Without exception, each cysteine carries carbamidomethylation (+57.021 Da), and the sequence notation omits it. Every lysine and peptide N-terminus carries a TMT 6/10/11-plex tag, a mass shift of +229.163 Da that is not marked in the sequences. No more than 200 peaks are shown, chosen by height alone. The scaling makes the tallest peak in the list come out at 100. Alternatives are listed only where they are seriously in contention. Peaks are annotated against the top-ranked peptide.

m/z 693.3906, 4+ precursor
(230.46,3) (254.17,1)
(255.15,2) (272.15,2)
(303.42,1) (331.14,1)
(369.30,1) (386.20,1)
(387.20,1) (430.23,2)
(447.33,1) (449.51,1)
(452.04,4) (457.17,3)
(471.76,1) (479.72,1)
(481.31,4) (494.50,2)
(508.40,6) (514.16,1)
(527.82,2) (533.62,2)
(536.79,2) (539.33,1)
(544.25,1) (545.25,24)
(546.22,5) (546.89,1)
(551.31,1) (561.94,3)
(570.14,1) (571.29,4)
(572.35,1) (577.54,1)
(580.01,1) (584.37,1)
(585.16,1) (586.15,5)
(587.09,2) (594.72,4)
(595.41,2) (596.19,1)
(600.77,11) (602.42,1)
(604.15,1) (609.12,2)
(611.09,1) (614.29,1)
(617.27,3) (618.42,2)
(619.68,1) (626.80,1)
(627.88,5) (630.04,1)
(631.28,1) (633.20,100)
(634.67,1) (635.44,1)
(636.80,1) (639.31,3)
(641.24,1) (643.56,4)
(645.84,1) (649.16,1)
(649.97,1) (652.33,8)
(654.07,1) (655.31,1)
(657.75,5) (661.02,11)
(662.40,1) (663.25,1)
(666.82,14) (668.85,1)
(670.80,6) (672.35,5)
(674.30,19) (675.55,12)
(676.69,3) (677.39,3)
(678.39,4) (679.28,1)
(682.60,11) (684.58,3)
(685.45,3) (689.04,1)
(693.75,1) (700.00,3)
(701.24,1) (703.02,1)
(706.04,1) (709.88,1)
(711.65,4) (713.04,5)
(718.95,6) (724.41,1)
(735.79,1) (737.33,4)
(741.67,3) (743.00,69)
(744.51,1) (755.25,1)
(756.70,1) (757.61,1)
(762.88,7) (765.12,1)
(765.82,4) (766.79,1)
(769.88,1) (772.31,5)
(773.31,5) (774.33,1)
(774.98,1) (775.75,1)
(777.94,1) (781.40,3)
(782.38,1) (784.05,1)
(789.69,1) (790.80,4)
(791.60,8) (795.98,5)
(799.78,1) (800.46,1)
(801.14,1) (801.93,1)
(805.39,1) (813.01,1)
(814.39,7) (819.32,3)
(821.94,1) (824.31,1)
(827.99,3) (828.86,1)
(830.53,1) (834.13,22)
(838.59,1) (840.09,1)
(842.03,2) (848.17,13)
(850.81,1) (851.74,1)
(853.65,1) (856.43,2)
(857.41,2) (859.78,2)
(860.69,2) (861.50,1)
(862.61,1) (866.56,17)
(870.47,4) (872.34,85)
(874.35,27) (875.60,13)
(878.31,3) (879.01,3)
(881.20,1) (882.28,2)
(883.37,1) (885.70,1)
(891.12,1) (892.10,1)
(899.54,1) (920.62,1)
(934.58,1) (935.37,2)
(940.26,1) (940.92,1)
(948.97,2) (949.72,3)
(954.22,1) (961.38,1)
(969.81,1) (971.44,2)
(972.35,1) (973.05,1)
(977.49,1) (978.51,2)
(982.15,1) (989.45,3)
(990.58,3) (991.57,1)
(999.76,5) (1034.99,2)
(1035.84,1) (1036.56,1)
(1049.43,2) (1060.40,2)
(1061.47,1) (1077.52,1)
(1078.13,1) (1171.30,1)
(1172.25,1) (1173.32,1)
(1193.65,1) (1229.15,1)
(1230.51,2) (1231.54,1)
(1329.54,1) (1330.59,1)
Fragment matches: 272.15 (y2), 457.17 (y4), 617.27 (y5), 674.30 (y6), 773.31 (y7), 874.35 (y8), 989.45 (y9), 1060.40 (y10), 743.00 (y19^3), 545.25 (b3), 948.97 (b14^2), 633.20 (b14^3), 999.76 (b15^2), 666.82 (b15^3), 834.13 (b20^3), 866.56 (b21^3), 791.60 (y15-18^2), 661.02 (b15-18^3 or b15-17^3), 546.22 (b3 M+1), 774.33 (y7 M+1), 1061.47 (y10 M+1)
Interpretation: TVDKIGVNRVGIADTVGCANPR [99%]
Modifications: only the fixed ones; Theoretical neutral mass: 2769.5325 Da; Matched intensity: 43%; Neutral mass: 2769.533 Da

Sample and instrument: The sample was obtained from Saccharomyces cerevisiae. Experimental condition: run type: fraction series; method: TMT 2-plex, multinotch SPS-MS3, Orbitrap Fusion; fraction: super-fraction 11. Fragment tolerance: 0.5 m/z.